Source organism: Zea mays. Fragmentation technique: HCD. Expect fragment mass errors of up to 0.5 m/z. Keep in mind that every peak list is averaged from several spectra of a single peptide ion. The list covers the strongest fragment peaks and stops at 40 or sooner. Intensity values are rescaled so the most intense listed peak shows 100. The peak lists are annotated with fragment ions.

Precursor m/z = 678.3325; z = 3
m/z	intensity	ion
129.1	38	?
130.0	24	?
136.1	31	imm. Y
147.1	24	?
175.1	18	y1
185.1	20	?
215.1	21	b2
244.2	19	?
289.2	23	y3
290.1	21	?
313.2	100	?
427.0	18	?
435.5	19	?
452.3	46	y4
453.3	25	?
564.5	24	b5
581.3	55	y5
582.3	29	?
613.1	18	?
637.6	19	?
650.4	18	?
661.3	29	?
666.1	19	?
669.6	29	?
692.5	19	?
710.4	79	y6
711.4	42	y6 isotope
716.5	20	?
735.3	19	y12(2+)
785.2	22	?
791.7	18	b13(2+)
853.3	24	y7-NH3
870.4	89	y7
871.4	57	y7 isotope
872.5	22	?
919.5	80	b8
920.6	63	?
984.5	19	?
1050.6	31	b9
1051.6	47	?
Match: VDVIHLLEMLC[+57.0215]EEYGGR
P(correct): 99%
PTMs: carbamidomethylation on C11
Formula: C88H141N23O28S2
Theoretical neutral mass: 2031.9758 Da
Explained intensity: 49%
Cleavages seen: 10 of 16
Residues whose order the peaks leave open: V1-D2, V3-H5, L6-E8